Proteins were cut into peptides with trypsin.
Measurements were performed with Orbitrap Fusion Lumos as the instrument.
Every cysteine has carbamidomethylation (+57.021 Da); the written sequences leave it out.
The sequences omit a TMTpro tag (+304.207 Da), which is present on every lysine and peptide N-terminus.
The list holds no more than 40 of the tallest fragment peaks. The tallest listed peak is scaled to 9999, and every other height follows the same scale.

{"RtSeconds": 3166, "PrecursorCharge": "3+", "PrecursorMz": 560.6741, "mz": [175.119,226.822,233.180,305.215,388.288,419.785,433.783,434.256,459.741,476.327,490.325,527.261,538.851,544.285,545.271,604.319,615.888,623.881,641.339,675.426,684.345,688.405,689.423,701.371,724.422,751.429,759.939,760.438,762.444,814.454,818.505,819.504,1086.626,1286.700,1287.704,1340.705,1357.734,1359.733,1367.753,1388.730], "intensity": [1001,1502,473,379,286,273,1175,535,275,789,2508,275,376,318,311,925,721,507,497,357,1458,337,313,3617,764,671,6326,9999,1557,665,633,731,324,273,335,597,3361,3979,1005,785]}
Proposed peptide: EKLPPGFQR [almost certain]
Mods: only the fixed ones; Calculated mass: 1679.0016 Da; Intensity explained: 28%; Backbone bonds with an ion: 7 of 8; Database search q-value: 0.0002
Fragment assignments: y1 175.119; whole tag 305.215; b2^2 433.783; b1 434.256; b3^2 490.325; int. PPGFQ 527.261; b4^2 538.851; y5 604.319; b6^2 615.888; y8^2 623.881; y6-NH3 684.345; b7^2 689.423; y6 701.371; y7 814.454